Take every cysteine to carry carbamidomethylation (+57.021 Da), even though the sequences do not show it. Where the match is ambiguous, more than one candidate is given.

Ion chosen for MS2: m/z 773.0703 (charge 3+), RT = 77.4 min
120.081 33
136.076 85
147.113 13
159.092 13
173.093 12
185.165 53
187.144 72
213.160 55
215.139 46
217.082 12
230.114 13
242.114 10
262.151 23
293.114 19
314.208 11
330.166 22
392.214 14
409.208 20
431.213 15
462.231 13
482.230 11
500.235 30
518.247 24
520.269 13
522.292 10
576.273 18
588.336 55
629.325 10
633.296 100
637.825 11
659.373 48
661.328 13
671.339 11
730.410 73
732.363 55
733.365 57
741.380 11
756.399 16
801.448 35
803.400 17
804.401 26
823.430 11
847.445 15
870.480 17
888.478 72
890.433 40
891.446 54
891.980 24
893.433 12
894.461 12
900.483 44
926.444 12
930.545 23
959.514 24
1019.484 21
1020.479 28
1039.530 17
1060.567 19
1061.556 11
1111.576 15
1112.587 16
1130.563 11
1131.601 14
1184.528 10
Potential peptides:
* TIDTSPPVDIFATASAAAPVSSAK (confident)
Mods: none; Formula: C102H165N25O36; Precursor mass error: +1.8 ppm; Bonds covered: 16 of 23; Source protein: Clathrin coat assembly protein AP180 (Snap91, Q05140); Residues: 321-344; Measured neutral mass: 2316.189 Da; Residues whose order the peaks leave open: T1-I2, P6-D9, P19-V20, S21-A23
Interpreted peaks:
120.081 33 imm. F
136.076 85 none
147.113 13 y1
159.092 13 none
173.093 12 int. AT
185.165 53 none
187.144 72 a2
213.160 55 none
215.139 46 b2
217.082 12 int. DT
230.114 13 int. ASA
242.114 10 none
262.151 23 none
293.114 19 none
314.208 11 none
330.166 22 b3
392.214 14 y4
409.208 20 int. PPVD
431.213 15 b4
462.231 13 none
482.230 11 none
500.235 30 b5-H2O
518.247 24 b5
520.269 13 none
522.292 10 int. PPVDI
576.273 18 none
588.336 55 y6
629.325 10 none
633.296 100 none
637.825 11 none
659.373 48 y7
661.328 13 none
671.339 11 none
730.410 73 y8
732.363 55 none
733.365 57 none
741.380 11 none
756.399 16 none
801.448 35 y9
803.400 17 none
804.401 26 none
823.430 11 none
847.445 15 none
870.480 17 none
888.478 72 y10
890.433 40 none
891.446 54 none
891.980 24 none
893.433 12 none
894.461 12 none
900.483 44 y19^2
926.444 12 b9
930.545 23 none
959.514 24 y11
1019.484 21 none
1020.479 28 none
1039.530 17 b10
1060.567 19 y12
1061.556 11 none
1111.576 15 none
1112.587 16 none
1130.563 11 none
1131.601 14 y13
1184.528 10 none

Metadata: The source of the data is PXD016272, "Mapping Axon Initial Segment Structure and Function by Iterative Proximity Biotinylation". This sample is of Rattus norvegicus origin. The sample: strain: Sprague-Dawley; material: primary hippocampal neurons; extract: streptavidin pull-down of biotinylated proteins. The protease here was trypsin. These are HCD spectra.